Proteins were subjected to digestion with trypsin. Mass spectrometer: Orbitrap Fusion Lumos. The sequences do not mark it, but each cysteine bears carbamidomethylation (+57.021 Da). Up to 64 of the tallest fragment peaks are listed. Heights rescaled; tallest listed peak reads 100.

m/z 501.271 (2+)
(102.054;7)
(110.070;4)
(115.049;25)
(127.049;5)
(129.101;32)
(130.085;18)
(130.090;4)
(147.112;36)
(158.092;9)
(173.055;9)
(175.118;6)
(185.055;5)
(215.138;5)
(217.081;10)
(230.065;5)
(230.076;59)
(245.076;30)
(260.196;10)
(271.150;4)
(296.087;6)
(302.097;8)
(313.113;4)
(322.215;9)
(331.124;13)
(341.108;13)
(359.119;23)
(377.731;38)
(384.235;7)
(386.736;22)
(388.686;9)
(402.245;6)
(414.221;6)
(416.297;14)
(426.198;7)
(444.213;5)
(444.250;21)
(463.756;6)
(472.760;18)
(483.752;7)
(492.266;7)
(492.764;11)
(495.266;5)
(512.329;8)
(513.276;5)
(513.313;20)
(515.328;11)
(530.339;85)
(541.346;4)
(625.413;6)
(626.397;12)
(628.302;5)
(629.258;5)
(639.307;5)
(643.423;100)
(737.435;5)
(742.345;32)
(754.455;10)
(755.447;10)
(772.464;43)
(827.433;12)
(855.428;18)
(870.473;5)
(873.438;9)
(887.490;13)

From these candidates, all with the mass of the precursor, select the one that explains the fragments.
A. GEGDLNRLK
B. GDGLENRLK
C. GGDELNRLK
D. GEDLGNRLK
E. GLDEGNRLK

Answer: C
Matched b and y ions stand at 10 for A, 11 for B, 16 for C, 8 for D and 7 for E.

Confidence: 99%
Identified fragments:
mz,ion
643.423,y5
530.339,y4
230.076,b3
772.464,y6
377.731,y6-H2O(2+)
147.112,y1
742.345,b7
129.101,y1-H2O
245.076,internal DE
115.049,b2
359.119,b4
386.736,y6(2+)
444.250,y7(2+)
513.313,y4-NH3
472.760,y8(2+)
130.085,y1-NH3
855.428,b8
416.297,y3
887.490,y7
331.124,a4
341.108,b4-H2O
827.433,a8
626.397,y5-NH3
754.455,y6-H2O
217.081,internal DE-CO
260.196,y2
173.055,internal GD
322.215,y5(2+)
302.097,internal GDE
512.329,y4-H2O
102.054,imm(E)
492.266,p-H2O(2+)
384.235,internal LNR
463.756,y8-H2O(2+)
513.276,internal ELNR
870.473,y7-NH3
271.150,internal NR